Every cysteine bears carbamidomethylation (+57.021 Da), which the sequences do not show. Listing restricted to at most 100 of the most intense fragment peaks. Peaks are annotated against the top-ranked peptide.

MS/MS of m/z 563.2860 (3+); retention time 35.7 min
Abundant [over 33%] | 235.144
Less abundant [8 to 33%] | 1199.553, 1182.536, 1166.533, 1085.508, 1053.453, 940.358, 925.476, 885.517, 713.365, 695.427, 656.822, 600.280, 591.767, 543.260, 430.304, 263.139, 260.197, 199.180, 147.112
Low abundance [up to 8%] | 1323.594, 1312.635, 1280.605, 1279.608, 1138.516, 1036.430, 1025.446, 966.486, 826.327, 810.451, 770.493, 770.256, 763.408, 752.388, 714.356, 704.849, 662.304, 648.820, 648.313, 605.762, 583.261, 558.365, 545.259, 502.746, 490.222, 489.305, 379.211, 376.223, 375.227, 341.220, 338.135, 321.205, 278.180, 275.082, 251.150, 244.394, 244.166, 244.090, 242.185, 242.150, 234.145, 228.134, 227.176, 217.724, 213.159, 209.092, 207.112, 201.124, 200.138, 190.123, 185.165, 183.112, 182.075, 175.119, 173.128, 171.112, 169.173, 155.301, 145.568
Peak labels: y1 at 147.112 | GL internal at 171.112 | VL-CO internal at 185.165 | LL-CO internal at 199.180 | LN-CO internal at 200.138 | VL internal at 213.159 | LL internal at 227.176 | LN internal at 228.134 | a2 at 235.144 | y2-H2O at 242.185 | y2 at 260.197 | b2 at 263.139 | NC internal at 275.082 | LLN internal at 341.220 | b3 at 376.223 | y4 at 430.304 | b4 at 489.305 | y9++ at 543.260 | y5 at 558.365 | y10-NH3++ at 591.767 | y10++ at 600.280 | y11-NH3++ at 648.313 | y11-NH3++ isotope at 648.820 | y11++ at 656.822 | y6 at 695.427 | y12-NH3++ at 704.849 | y12++ at 713.365 | y7 at 810.451 | y8 at 925.476 | y9 at 1085.508 | y10-NH3 at 1182.536 | y10 at 1199.553 | y11 at 1312.635
Hits:
- YVLLNCDDHQGLLK 0.99
Calculated mass: 1686.8399 Da

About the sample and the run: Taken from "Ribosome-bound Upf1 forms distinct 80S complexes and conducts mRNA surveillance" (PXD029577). Sample from Saccharomyces cerevisiae. Enzyme: trypsin.